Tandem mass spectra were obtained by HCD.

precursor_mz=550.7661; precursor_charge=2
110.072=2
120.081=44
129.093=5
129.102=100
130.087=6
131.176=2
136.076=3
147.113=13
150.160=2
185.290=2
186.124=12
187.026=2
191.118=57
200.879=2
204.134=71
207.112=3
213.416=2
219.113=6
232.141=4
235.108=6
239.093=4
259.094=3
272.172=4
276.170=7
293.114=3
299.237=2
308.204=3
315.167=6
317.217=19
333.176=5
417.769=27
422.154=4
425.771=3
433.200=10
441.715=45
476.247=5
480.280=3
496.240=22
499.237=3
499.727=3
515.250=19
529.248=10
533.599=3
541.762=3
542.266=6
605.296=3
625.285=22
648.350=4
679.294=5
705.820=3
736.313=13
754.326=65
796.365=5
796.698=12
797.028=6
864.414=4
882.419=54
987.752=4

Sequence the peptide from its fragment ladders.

The precursor appears at m/z 550.7661 with charge 2+; its neutral mass is 1099.518 Da.

The y-ion series, read from the C-terminus, with a start of 19.018 (water plus a proton):
y1 147.113: +128.095 = K
y2 204.134: +57.021 = G
y3 333.176: +129.042 = E
y4 496.240: +163.064 = Y
y5 625.285: +129.045 = E
y6 754.326: +129.041 = E
y7 882.419: +128.093 = K
How far from the last y ion to MH+? 218.11 = a gap (could be A + F, in either order)

Beginning at a proton (1.007), read the b ions from the N-terminus:
b2 219.113: +218.106 = a gap (could be A + F, in either order)
b4 476.247: +257.134 = a gap (could be A + W, or E + K, or R + T, in either order)
b5 605.296: +129.049 = E

Putting the steps together: [gap 218.106]KEEYEGK. This is not a full sequence.

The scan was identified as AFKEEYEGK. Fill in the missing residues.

218.106 Da is AF, whose residues add up to 218.106.
Whole peptide: calculated 1099.519 Da, measured 1099.518.

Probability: 99%
Assigned peaks: 120.081 = imm(F); 129.102 = y1-18; 130.087 = y1-17; 136.076 = imm(Y); 147.113 = y1; 186.124 = y2-18; 191.118 = a2; 204.134 = y2; 219.113 = b2; 259.094 = int EE; 276.170 = int FK; 293.114 = int EY; 315.167 = y3-18; 333.176 = y3; 422.154 = int EEY; 433.200 = y7-17^2; 441.715 = y7^2; 476.247 = b4; 496.240 = y4; 515.250 = y8^2; 541.762 = p-18^2; 605.296 = b5; 625.285 = y5; 736.313 = y6-18; 754.326 = y6; 864.414 = y7-18; 882.419 = y7